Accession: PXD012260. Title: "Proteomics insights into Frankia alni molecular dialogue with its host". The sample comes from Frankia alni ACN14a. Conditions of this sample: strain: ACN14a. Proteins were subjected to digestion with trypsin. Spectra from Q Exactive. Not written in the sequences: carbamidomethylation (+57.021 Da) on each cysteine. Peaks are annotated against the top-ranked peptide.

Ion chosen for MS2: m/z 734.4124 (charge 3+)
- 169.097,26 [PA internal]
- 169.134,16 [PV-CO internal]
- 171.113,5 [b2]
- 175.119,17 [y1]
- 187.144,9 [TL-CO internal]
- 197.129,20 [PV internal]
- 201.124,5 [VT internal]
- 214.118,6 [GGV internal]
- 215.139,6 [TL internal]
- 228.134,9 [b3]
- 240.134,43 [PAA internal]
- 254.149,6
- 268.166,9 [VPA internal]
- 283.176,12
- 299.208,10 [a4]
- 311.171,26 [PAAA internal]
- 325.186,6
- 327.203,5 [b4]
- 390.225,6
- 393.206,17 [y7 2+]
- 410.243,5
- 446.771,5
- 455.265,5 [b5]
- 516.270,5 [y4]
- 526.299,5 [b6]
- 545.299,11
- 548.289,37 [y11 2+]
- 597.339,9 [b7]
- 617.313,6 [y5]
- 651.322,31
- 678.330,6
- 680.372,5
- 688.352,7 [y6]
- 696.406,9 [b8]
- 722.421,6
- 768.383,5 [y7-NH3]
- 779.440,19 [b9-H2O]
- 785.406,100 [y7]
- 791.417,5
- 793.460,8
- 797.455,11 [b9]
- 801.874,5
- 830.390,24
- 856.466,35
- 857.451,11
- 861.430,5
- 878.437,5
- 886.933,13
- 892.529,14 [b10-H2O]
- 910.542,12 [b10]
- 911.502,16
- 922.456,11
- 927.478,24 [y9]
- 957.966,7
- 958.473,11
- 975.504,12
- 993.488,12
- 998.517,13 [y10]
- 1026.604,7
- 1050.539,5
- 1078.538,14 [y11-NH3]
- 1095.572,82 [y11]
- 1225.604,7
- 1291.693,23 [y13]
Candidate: LGGVQAAVTLPVPAAAPATFHGR (confidence 99%)
Formula: C100H161N29O27; Monoisotopic mass: 2200.2117 Da; Precursor mass error: +1.7 ppm; Explained intensity: 68%; Protein match: SAM-dependent chlorinase/fluorinase (FRAAL4509, Q0RH82); Protein positions: 103-125; Species: Frankia alni; Measured neutral mass: 2200.215 Da